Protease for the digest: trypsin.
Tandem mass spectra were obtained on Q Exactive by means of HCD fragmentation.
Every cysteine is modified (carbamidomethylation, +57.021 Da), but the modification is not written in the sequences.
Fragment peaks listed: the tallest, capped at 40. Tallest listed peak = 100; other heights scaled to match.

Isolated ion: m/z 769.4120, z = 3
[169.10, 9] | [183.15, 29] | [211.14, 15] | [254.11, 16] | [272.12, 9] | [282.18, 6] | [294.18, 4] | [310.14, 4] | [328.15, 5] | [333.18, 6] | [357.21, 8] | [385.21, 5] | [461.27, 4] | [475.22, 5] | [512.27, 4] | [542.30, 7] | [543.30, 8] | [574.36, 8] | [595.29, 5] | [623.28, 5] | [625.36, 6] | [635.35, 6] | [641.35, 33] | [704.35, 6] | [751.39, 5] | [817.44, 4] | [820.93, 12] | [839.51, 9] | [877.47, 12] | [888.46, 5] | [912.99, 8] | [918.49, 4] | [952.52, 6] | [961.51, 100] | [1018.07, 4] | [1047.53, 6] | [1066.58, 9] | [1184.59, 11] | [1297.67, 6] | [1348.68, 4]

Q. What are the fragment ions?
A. 333.18 is y(3) +GEK | 461.27 is y(4) +K | 574.36 is y(5) +I | 918.49 is y(8) +QTD | 1047.53 is y(9) +E | 1184.59 is y(10) +H | 1297.67 is y(11) +I | 820.93 is y(14)++ +TEI | 877.47 is y(15)++ +L | 912.99 is y(16)++ +A | 961.51 is y(17)++ +P | 1018.07 is y(18)++ +L | 1066.58 is y(19)++ +P | 272.12 is b(3) +SSP | 385.21 is b(4) +L | 254.11 is b(3)-H2O | 357.21 is a(4) | 169.10 is int(PA) | 183.15 is int(PL-CO) | 211.14 is int(PL) | 282.18 is int(LPA) | 512.27 is int(PALTE) | 625.36 is int(PALTEI)

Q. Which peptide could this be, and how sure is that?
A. SSPLPALTEIIHEQTDIKGEK
Conf.: 99%

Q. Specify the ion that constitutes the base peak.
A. m/z 961.51, ion y(17)++, the last 17 residues (PALTEIIHEQTDIKGEK), charge 2+.